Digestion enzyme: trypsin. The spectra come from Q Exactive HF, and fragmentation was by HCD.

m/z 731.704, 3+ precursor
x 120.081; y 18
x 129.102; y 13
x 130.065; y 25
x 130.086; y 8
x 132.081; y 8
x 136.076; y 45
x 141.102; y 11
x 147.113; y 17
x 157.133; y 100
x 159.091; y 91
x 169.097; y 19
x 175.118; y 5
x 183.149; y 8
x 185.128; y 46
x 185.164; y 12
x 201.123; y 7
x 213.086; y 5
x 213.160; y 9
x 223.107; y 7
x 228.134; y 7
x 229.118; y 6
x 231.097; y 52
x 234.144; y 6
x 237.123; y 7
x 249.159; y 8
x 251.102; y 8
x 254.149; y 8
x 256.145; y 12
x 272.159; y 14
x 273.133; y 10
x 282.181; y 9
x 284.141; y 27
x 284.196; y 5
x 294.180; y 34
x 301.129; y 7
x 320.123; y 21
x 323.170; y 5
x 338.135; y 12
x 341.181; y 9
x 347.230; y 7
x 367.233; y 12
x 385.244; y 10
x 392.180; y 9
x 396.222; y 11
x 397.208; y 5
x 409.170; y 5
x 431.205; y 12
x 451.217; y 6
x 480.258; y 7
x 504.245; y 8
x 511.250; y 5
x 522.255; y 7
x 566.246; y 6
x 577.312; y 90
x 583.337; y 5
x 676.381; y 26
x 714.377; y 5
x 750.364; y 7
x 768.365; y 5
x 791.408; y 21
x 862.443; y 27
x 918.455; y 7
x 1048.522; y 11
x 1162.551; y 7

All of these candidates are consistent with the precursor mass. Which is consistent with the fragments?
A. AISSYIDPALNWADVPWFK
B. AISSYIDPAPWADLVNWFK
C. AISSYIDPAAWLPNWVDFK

Option A.

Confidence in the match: 99%
Ion assignments: 147.113 y1 +K | 294.180 y2 +F | 480.258 y3 +W | 577.312 y4 +P | 676.381 y5 +V | 791.408 y6 +D | 862.443 y7 +A | 1048.522 y8 +W | 185.128 b2 +AI | 272.159 b3 +S | 522.255 b5 +SY | 750.364 b7 +ID | 918.455 b9 +PA | 129.102 y1-H2O | 130.086 y1-NH3 | 254.149 b3-H2O | 341.181 b4-H2O | 504.245 b5-H2O | 157.133 a2 | 141.102 internal-PA-CO | 169.097 internal-PA | 201.123 internal-IS | 213.086 internal-DP | 223.107 internal-SY-CO | 228.134 internal-LN | 229.118 internal-ID | 251.102 internal-SY | 256.145 internal-PW-CO | 273.133 internal-NW-CO | 282.181 internal-PAL | 284.141 internal-PW | 301.129 internal-NW | 320.123 internal-SSY-H2O | 338.135 internal-SSY | 392.180 internal-YID | 396.222 internal-PALN | 397.208 internal-IDPA | 431.205 internal-PWF | 451.217 internal-ISSY | 120.081 F immonium | 136.076 Y immonium | 159.091 W immonium